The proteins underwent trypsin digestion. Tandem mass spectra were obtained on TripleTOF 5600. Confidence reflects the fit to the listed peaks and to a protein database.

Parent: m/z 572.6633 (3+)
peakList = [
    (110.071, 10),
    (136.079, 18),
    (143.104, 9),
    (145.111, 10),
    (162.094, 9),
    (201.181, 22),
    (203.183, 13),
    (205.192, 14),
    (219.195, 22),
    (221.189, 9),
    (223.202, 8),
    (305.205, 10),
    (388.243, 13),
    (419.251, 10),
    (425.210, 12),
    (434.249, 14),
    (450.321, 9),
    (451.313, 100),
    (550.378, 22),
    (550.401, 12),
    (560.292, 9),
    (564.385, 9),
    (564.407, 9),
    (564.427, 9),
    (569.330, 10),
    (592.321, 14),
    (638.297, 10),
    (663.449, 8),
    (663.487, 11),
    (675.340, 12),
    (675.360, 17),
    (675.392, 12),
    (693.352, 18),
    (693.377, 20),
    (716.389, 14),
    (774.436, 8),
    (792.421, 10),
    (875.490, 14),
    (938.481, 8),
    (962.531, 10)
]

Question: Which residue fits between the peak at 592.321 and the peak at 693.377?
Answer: The step is 101.056; threonine (T) has residue mass 101.048 and matches it.

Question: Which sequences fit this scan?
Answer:
#1 [iTRAQ8plex]-ESATVTC[Carbamidomethyl]LVK[iTRAQ8plex] 99%

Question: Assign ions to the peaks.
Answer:
b1	434.249
y1	451.313
y2	550.378
b3	592.321
b4-H2O	675.360
b4	693.377
b5-H2O	774.436
b5	792.421
b6-H2O	875.490